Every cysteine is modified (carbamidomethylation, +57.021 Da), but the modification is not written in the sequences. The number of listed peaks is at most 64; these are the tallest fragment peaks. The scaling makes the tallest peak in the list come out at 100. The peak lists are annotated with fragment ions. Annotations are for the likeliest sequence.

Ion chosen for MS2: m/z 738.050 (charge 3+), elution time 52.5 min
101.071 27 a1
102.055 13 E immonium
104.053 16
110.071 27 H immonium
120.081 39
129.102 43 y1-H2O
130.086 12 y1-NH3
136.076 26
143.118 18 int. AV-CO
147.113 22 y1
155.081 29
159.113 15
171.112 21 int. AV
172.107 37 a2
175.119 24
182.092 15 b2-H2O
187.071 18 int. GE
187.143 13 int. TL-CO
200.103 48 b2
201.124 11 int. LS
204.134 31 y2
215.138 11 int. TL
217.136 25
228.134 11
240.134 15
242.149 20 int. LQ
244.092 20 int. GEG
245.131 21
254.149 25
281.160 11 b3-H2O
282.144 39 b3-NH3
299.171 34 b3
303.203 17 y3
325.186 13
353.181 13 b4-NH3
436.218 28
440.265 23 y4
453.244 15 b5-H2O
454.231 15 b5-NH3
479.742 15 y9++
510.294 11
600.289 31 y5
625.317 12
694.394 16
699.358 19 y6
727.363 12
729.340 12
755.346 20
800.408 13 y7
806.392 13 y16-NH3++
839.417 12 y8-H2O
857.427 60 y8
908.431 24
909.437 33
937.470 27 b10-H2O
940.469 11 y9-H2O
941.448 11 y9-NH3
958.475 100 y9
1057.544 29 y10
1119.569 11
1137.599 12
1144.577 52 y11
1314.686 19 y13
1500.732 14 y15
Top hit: QAVATLQGEGLSVTGTVCHVGK - 0.99
Calculated mass: 2211.1318 Da
Explained intensity: 69%
Observed mass: 2211.128 Da

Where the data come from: The biological material was derived from Homo sapiens. Sample conditions: material: liver tissue; method: LC-MS/MS, Q Exactive HF. These are HCD spectra.